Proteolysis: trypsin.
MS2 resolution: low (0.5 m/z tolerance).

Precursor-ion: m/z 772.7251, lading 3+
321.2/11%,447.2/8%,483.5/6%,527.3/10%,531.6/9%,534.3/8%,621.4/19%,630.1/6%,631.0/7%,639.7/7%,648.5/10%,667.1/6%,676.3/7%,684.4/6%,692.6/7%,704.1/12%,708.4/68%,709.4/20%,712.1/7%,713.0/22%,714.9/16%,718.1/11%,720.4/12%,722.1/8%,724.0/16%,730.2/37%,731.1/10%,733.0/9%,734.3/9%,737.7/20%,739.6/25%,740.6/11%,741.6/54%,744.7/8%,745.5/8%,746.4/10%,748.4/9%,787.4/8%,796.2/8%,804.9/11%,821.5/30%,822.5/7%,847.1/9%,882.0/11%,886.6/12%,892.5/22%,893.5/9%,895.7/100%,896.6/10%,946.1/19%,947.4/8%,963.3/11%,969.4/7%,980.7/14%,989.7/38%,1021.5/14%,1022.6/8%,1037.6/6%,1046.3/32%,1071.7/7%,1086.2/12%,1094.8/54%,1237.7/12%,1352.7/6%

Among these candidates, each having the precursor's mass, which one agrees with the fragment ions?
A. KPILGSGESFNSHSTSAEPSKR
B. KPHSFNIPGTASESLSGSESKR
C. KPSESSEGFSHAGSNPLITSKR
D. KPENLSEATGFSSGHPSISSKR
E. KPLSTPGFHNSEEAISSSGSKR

Option E, KPLSTPGFHNSEEAISSSGSKR. A count of matched b and y ions gives 5 for A, 5 for B, 5 for C, 5 for D and 23 for E.

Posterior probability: 99%
Labelled peaks: y(4)+ 447.2 | y(5)+ +S 534.3 | y(6)+ +S 621.4 | y(7)+ +S 708.4 | y(8)+ +I 821.5 | y(9)+ +A 892.5 | y(10)+ +E 1021.5 | y(12)+ +SE 1237.7 | y(13)++ +N 676.3 | y(14)++ +H 744.7 | y(16)++ +GF 847.1 | y(17)++ +P 895.7 | y(18)++ +T 946.1 | y(18)+++ 631.0 | y(19)++ +S 989.7 | y(20)++ +L 1046.3 | y(21)++ +P 1094.8 | y(21)+++ 730.2 | b(5)+ 527.3 | b(9)++ 483.5 | b(12)++ +NSE 648.5 | b(13)++ +E 713.0 | b(14)++ +A 748.4 | b(15)++ +I 804.9 | b(21)++ 1071.7 | b(21)+++ 714.9 | y(17)-H2O++ 886.6 | y(19)-H2O++ 980.7 | b(3)-H2O+ 321.2 | b(13)-H2O++ 704.1 | b(14)-H2O++ 739.6 | y(7)+ isotope 709.4 | y(8)+ isotope 822.5 | y(9)+ isotope 893.5 | y(10)+ isotope 1022.6